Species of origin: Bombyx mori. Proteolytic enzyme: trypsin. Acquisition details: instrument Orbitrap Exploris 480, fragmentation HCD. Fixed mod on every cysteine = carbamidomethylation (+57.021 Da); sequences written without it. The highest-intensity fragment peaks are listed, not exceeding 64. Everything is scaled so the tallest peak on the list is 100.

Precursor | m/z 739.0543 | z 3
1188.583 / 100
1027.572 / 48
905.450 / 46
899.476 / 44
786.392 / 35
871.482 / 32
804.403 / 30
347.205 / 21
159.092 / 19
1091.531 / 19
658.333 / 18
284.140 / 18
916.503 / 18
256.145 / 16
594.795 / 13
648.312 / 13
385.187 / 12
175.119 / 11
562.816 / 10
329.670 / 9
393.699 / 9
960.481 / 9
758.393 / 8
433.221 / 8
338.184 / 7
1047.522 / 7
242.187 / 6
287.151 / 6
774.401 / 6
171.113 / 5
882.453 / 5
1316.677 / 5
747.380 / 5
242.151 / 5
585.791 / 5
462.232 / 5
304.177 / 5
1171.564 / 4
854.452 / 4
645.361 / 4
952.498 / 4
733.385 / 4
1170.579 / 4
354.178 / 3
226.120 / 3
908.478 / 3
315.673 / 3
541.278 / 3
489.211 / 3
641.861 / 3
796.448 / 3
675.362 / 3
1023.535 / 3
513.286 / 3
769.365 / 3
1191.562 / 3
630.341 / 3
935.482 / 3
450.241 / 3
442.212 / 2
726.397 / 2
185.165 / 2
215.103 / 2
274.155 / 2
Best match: FREPQQLKPWTGVWDATR
Estimated probability: 0.99
Modifications: none; Chemical formula: C102H151N29O27; Precursor error: +3.5 ppm; Share of listed intensity explained: 86%; Backbone bonds with an ion: 14 of 17; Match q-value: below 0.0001; Protein match: Carboxylic ester hydrolase (Bmcce-7, E1CGA6); Residues: 62-79; Organism: Bombyx mori; Observed mass: 2214.141 Da; Order not shown by the fragments: F1-R2, P4-Q5, A16-T17
Marked peaks: imm. W (159.092); y1+ (175.119); int. PQ (226.120); int. QL (242.151); int. LK (242.187); int. PW-CO (256.145); int. PW (284.140); b2-NH3+ (287.151); b2+ (304.177); b5++ (329.670); y3+ (347.205); int. PQQ (354.178); b6-NH3++ (385.187); b6++ (393.699); b3+ (433.221); int. PWTG (442.212); b7++ (450.241); y4+ (462.232); int. KPWT (513.286); int. PWTGV (541.278); b9++ (562.816); y10-H2O++ (585.791); y10++ (594.795); a5+ (630.341); y5+ (648.312); b5+ (658.333); precursor-NH3+++ (733.385); y6+ (747.380); a6+ (758.393); b6-NH3+ (769.365); b6+ (786.392); y7+ (804.403); a7+ (871.482); b7-NH3+ (882.453); b7+ (899.476); y8+ (905.450); b8+ (1027.572); y9+ (1091.531); y10-H2O+ (1170.579); y10-NH3+ (1171.564); y10+ (1188.583); y11+ (1316.677)